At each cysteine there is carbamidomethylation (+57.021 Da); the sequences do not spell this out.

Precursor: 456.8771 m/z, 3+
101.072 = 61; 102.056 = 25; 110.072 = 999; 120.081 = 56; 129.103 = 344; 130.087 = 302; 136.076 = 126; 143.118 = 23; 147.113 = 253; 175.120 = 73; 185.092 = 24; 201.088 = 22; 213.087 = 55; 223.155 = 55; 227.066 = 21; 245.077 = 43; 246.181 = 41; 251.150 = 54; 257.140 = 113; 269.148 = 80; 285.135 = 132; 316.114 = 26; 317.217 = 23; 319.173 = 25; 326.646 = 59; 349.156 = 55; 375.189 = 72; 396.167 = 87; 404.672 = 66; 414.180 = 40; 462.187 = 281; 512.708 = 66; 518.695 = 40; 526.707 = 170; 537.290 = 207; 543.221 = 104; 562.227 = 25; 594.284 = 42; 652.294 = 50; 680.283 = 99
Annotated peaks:
147.113: y(1)+
246.181: y(2)+
317.217: y(3)+
285.135: b(2)+
414.180: b(3)+
543.221: b(4)+
680.283: b(5)+
404.672: b(6)++
462.187: b(7)++
526.707: b(8)++
562.227: b(9)++
129.103: y(1)-H2O+
130.087: y(1)-NH3+
396.167: b(3)-H2O+
257.140: a(2)+
201.088: int EA
227.066: int DE-H2O
245.077: int DE
316.114: int DEA
101.072: Q immonium
102.056: E immonium
110.072: H immonium
120.081: F immonium
Peptide candidates:
1) HFEEHQDEAVK [very strong, 99%]
Mods: none | Formula: C59H85N17O21 | Calculated monoisotopic mass: 1367.6106 Da | Error: -0.8 ppm | Observed mass: 1367.609 Da | Stretches of unproven order: H1-F2

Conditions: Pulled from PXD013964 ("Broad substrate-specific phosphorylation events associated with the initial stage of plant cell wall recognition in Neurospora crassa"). Sample: Neurospora crassa. Recorded for this sample: strain: FGSC 2489; genotype: wild type; medium: Vogel's salts, pre-grown on 2% sucrose; treatment: D-galacturonic acid + L-rhamnose; dose: 1 mM each; time: 2 minute. Digestion protease: trypsin. Acquired on Q Exactive.